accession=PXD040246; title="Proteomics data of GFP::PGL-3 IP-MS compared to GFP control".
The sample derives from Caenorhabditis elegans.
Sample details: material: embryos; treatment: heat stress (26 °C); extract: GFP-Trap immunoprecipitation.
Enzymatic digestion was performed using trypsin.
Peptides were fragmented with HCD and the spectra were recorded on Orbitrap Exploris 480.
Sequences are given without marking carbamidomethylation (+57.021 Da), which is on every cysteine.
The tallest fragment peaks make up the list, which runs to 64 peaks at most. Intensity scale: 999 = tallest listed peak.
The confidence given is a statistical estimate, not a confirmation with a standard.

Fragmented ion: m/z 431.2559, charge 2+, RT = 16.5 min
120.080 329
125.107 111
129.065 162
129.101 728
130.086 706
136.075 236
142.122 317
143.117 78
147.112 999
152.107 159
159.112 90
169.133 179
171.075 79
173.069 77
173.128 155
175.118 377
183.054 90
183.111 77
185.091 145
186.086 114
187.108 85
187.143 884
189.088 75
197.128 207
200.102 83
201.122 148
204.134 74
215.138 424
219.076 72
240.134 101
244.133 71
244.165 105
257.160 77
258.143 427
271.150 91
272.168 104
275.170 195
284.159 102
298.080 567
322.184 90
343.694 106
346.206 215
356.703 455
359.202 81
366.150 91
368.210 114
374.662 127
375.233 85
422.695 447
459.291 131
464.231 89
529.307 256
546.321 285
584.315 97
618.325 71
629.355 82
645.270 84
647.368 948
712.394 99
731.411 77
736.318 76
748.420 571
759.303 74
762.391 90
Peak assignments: 129.101 y1-H2O | 130.086 y1-NH3 | 147.112 y1 | 171.075 internal TS-H2O | 173.128 internal SL-CO | 183.111 internal SL-H2O | 187.143 a2 | 189.088 internal TS | 197.128 b2-H2O | 200.102 internal AQ | 201.122 internal SL | 215.138 b2 | 257.160 y2-H2O | 258.143 y2-NH3 | 275.170 y2 | 346.206 y3 | 459.291 y4 | 546.321 y5 | 629.355 y6-H2O | 647.368 y6 | 748.420 y7
Candidate: LTTSLAQK
How sure: confident
Formula: C37H68N10O13; Matched intensity: 54%; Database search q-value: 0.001; Species: Caenorhabditis elegans